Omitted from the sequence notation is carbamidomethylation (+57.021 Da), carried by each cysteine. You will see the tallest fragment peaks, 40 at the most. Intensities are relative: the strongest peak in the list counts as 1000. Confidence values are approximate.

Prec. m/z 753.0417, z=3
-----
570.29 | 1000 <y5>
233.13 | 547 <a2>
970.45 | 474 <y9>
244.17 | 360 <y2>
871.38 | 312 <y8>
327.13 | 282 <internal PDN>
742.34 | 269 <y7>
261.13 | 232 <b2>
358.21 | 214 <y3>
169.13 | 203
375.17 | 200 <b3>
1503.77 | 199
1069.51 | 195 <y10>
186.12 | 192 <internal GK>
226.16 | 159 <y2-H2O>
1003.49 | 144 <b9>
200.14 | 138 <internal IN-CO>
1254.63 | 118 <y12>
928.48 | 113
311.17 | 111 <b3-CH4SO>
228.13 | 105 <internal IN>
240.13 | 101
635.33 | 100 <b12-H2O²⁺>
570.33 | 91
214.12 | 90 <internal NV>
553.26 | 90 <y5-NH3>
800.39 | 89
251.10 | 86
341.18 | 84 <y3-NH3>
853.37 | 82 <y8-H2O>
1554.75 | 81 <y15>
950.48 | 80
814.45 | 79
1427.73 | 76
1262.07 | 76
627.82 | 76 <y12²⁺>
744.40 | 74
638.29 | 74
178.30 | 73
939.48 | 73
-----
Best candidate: M(+15.99)INVTKNADGKVVEGDPDNPK
How sure: 99%
Theoretical neutral mass: 2256.1056 Da | Error: -1.0 ppm | Share of listed intensity explained: 79% | Species: Caenorhabditis elegans | Specificity: one end was not made by the enzyme

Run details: The sample was prepared from Caenorhabditis elegans. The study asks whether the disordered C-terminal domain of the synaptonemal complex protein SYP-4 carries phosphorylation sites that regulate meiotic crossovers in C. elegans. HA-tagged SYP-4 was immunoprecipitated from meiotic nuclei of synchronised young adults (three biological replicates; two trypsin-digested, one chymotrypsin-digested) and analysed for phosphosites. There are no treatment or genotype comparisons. Sample conditions: strain: syp-4::ha(ie29); gfp::cosa-1(meIs8); genotype: HA-tagged SYP-4, GFP-tagged COSA-1; material: meiotic nuclei from germline; time: young adult (48 hours after L1); medium: peptone-enriched nematode growth medium with E. coli OP50; treatment: bait: anti-HA antibody (SYP-4::HA); extract: anti-HA immunoprecipitation, in-gel digestion. The peptides result from digestion with chymotrypsin.